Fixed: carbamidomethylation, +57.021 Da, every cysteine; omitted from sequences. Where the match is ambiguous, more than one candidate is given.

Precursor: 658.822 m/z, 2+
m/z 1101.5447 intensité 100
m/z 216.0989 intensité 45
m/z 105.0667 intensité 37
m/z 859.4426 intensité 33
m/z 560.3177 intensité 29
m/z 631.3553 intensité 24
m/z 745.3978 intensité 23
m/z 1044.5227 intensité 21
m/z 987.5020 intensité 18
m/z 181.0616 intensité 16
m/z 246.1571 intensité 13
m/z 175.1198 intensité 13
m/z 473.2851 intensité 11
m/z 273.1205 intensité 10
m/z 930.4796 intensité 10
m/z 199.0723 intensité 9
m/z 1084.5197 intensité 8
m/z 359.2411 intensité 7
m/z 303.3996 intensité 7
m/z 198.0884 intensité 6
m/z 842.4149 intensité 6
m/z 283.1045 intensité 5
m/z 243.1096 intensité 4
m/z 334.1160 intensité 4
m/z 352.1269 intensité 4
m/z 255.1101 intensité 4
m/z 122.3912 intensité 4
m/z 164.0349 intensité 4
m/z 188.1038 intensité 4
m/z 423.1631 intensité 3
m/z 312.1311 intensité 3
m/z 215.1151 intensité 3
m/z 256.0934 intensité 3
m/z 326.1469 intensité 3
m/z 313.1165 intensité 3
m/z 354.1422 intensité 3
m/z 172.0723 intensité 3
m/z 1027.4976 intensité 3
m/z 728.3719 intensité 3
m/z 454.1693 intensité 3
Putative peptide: SQGGGANNASNLAR, probability 0.99
Modified residues: none
Calculated mass: 1315.6229 Da
Explained intensity: 81%
From protein: Mitochondrial-processing peptidase subunit beta (UQCR-C1, Q9VFF0)
Location: 307-320
Taxon: Drosophila melanogaster
Precursor neutral mass: 1315.629 Da
Order taken from the database: S1-Q2
Peak identities:
175.1198	y1+
246.1571	y2+
359.2411	y3+
473.2851	y4+
560.3177	y5+
631.3553	y6+
745.3978	y7+
859.4426	y8+
930.4796	y9+
987.5020	y10+
1044.5227	y11+
1101.5447	y12+
216.0989	b2+
273.1205	b3+
728.3719	y7-NH3+
842.4149	y8-NH3+
1027.4976	y11-NH3+
1084.5197	y12-NH3+
198.0884	b2-H2O+
199.0723	b2-NH3+
255.1101	b3-H2O+
256.0934	b3-NH3+
312.1311	b4-H2O+
313.1165	b4-NH3+
188.1038	a2+
172.0723	int. GGG
243.1096	int. QGG

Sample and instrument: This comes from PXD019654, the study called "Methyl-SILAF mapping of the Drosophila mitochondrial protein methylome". In terms of species, the sample is from Drosophila melanogaster. Proteins were cut into peptides with trypsin. Fragmentation was done with HCD.